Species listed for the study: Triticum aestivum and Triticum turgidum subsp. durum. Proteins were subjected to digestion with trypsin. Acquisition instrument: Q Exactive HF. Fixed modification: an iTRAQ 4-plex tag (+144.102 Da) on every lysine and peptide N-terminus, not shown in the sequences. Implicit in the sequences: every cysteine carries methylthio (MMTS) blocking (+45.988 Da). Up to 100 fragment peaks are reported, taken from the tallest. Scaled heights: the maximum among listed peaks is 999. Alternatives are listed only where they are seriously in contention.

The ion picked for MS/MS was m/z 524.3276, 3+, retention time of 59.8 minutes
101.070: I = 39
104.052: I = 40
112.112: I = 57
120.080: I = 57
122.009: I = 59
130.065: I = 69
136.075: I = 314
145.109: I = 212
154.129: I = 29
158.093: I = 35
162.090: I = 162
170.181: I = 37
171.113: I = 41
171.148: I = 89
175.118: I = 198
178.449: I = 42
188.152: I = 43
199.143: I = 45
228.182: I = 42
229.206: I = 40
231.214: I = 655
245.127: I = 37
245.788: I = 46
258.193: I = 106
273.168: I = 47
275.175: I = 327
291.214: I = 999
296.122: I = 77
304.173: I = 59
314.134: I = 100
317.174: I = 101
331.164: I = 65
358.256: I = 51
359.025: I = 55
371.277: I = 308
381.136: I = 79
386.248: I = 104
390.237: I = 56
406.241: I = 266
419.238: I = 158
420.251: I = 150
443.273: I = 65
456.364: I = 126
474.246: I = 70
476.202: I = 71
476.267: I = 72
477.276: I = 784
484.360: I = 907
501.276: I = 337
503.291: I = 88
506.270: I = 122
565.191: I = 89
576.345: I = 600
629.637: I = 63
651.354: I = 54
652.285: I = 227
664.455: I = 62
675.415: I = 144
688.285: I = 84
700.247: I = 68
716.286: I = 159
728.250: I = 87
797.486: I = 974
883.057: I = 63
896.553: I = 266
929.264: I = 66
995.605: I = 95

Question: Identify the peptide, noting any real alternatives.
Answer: LLLPTDVVVADK [high, 99%]

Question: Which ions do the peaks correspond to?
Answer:
  291.21 y1
  406.24 y2
  477.28 y3
  576.35 y4
  675.42 y5
  258.19 b1
  371.28 b2
  484.36 b3
  797.49 b6
  896.55 b7
  664.46 b5-H2O
  456.36 a3
  171.11 VA internal
  171.15 VV-CO internal
  199.14 VV internal
  296.12 PTD-H2O internal
  314.13 PTD internal
  145.11 whole tag

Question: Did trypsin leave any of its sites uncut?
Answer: It has none.

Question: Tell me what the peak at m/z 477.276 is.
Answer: You are looking at y3 at m/z 477.276, which corresponds to the last 3 residues (ADK), charge 1+.

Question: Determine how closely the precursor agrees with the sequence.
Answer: +1.6 ppm, based on a calculated m/z of 524.3268.

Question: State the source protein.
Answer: Phosphoglycerate kinase, cytosolic (P12783, Triticum aestivum), residues 265 to 276; it is shared, with other genes numbering 6.